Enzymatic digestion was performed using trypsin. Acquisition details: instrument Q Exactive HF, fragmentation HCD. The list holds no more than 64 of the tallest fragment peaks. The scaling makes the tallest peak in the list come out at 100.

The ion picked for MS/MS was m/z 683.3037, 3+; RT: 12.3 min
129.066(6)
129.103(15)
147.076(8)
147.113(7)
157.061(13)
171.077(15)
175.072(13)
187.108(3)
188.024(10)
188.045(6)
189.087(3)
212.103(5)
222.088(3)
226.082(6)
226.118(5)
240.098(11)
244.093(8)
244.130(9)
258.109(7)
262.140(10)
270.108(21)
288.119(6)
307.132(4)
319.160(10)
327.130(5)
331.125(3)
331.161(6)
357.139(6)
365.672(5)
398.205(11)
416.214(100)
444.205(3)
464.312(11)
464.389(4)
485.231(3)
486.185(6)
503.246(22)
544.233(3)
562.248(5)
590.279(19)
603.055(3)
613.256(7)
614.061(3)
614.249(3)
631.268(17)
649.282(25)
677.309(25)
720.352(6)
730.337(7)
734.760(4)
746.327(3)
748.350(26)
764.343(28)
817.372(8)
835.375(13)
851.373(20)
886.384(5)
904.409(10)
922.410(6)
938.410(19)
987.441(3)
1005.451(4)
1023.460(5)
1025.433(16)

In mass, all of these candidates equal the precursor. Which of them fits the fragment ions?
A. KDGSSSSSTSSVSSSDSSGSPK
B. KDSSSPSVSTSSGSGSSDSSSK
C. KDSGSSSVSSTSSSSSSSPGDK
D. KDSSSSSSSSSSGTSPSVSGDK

Result: C, KDSGSSSVSSTSSSSSSSPGDK. The counts of b and y ions that match are 8 for A, 3 for B, 19 for C and 5 for D.

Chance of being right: 99%
Labelled peaks:
147.113,y1
262.140,y2
319.160,y3
416.214,y4
503.246,y5
590.279,y6
677.309,y7
764.343,y8
851.373,y9
938.410,y10
1025.433,y11
244.130,b2
331.161,b3
562.248,b6
649.282,b7
748.350,b8
835.375,b9
922.410,b10
1023.460,b11
129.103,y1-18
398.205,y4-18
485.231,y5-18
746.327,y8-18
226.118,b2-18
544.233,b6-18
631.268,b7-18
730.337,b8-18
365.672,b8-18(2+)
817.372,b9-18
904.409,b10-18
1005.451,b11-18
720.352,a8
147.076,internal-SS-28
157.061,internal-SS-18
171.077,internal-ST-18
175.072,internal-SS
187.108,internal-SV
189.087,internal-ST
270.108,internal-PGD
357.139,internal-SPGD